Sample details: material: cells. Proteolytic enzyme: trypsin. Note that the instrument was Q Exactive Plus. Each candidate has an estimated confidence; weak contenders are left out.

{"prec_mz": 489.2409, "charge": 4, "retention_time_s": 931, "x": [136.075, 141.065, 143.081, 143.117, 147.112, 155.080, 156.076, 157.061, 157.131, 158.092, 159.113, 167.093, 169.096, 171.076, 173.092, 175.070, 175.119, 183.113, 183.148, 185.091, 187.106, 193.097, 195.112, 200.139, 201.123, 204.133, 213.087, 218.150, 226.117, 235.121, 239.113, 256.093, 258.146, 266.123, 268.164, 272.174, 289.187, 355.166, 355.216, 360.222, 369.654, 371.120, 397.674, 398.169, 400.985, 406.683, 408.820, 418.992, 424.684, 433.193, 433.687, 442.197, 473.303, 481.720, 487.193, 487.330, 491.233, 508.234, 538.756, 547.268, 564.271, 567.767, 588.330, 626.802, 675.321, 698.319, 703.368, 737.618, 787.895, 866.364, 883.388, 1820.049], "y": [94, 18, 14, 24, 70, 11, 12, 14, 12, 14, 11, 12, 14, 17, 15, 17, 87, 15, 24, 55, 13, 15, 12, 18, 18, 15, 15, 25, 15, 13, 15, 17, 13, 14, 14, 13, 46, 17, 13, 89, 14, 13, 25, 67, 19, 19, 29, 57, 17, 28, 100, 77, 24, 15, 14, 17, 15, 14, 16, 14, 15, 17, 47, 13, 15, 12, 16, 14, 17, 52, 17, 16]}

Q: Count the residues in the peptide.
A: Number of residues: 20.

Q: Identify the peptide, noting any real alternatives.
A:
1) QGHHSAHGAPLGTDDLAAAK [0.90]

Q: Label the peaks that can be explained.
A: internal AA = 143.081 | y1 = 147.112 | a2 = 158.092 | internal AP = 169.096 | y2-H2O = 200.139 | y2-NH3 = 201.123 | y2 = 218.150 | internal GAP = 226.117 | internal AHG = 266.123 | internal PLG = 268.164 | y3 = 289.187 | y4 = 360.222 | b7-NH3++ = 369.654 | b8-H2O++ = 397.674 | b8-NH3++ = 398.169 | b8++ = 406.683 | b9-H2O++ = 433.193 | b9-NH3++ = 433.687 | b9++ = 442.197 | y5 = 473.303 | b10-H2O++ = 481.720 | b11-NH3++ = 538.756 | b11++ = 547.268 | y6 = 588.330 | y7 = 703.368 | b9-NH3 = 866.364 | b9 = 883.388